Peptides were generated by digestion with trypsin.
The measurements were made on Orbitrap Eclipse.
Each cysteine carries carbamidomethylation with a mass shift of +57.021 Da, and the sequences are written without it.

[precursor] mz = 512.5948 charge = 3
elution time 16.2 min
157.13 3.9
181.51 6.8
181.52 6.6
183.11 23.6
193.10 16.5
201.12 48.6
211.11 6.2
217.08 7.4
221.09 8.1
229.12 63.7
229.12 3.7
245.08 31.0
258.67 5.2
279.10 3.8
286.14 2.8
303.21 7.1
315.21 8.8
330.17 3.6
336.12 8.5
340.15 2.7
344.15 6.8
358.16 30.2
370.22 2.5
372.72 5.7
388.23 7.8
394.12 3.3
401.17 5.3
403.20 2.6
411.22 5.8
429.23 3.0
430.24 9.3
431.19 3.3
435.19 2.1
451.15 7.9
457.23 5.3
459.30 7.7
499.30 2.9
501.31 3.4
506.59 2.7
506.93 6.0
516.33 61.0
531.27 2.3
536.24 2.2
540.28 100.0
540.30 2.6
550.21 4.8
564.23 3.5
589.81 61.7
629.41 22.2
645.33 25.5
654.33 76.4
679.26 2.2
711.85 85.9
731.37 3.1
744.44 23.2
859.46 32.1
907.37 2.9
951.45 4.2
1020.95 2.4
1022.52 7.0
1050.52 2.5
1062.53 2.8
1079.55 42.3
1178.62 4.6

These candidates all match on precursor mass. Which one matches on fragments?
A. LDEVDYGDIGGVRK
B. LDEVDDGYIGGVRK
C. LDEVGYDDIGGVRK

Option C. Totals of matched b and y ions: 18 for A, 16 for B and 21 for C.

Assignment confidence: 99%
Annotation: 193.10 int GY-CO, 201.12 a2+, 211.11 b2-H2O+, 217.08 int DE-CO, 221.09 int GY, 229.12 b2+, 245.08 int DE, 258.67 y5++, 279.10 int YD, 286.14 int EVG, 303.21 y2+, 315.21 y6++, 330.17 a3+, 336.12 int GYD, 340.15 b3-H2O+, 344.15 int DEV, 358.16 b3+, 370.22 int GGVR, 372.72 y7++, 394.12 int YDD, 401.17 int DEVG, 429.23 a4+, 430.24 y8++, 435.19 int VGYD, 451.15 int GYDD, 457.23 b4+, 459.30 y4+, 499.30 y5-NH3+, 506.59 prec-H2O+++, 516.33 y5+, 531.27 y10-H2O++, 540.28 y10++, 589.81 y11++, 629.41 y6+, 645.33 y12-H2O++, 654.33 y12++, 711.85 y13++, 744.44 y7+, 859.46 y8+, 907.37 b8+, 1022.52 y9+, 1062.53 y10-NH3+, 1079.55 y10+, 1178.62 y11+